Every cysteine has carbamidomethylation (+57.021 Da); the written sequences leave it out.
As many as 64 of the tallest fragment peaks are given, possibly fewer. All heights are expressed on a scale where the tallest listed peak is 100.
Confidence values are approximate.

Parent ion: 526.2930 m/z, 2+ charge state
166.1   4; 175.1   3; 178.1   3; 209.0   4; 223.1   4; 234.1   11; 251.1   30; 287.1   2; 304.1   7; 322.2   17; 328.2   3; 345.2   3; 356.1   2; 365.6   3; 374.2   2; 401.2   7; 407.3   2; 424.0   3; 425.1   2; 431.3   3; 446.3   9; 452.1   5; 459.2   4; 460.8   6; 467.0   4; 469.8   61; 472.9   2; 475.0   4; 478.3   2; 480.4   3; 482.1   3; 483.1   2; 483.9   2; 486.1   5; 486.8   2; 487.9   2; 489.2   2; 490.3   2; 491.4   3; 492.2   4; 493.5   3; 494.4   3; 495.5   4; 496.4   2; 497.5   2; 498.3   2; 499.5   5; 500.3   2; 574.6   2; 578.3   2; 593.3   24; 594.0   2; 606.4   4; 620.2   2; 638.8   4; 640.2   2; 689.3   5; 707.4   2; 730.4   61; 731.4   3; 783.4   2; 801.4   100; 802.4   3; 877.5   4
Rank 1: IHAHFTGLR, probability 0.99
Monoisotopic mass: 1050.5723 Da
Precursor mass error: -0.8 ppm
Share of listed intensity explained: 76%
Cleavages seen: 7 of 8
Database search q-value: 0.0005
Neutral mass: 1050.571 Da
Peak identities:
175.1  y1 +R
345.2  y3 +GL
446.3  y4 +T
593.3  y5 +F
730.4  y6 +H
801.4  y7 +A
401.2  y7²⁺
469.8  y8²⁺ +H
251.1  b2 +IH
322.2  b3 +A
459.2  b4 +H
606.4  b5 +F
877.5  b8 +TGL
328.2  y3-NH3
783.4  y7-H2O
234.1  b2-NH3
304.1  b3-H2O
689.3  b6-H2O
223.1  a2
578.3  a5
731.4  y6+i
802.4  y7+i

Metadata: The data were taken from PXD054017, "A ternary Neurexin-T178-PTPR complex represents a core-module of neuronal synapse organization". Species in the dataset: Mus musculus and Rattus norvegicus. Sample conditions: material: brain membrane fraction; treatment: affinity purification with anti-NXPH3; method: Orbitrap Elite, CID top10. The peptides come from proteins digested with trypsin. The method of fragmentation was CID. Fragment tolerance: 0.5 m/z.